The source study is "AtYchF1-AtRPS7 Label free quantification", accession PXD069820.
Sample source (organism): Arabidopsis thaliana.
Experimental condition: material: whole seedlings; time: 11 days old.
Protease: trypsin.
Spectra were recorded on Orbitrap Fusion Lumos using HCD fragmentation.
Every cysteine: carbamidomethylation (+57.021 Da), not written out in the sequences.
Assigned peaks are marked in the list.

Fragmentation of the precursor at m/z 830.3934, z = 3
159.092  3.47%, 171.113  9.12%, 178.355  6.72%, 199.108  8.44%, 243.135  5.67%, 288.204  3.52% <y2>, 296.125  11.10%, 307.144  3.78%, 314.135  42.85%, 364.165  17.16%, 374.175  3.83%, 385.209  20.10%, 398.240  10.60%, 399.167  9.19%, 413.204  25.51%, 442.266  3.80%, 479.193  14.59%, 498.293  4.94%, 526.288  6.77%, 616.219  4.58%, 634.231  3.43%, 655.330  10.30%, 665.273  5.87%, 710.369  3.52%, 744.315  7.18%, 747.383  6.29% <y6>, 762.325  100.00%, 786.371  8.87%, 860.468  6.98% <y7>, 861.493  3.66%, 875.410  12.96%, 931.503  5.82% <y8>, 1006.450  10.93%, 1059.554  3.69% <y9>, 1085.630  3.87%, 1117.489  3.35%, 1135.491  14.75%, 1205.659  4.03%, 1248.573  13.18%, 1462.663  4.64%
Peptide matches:
- FSYGEPMTVESTTQALCDLALR (60%)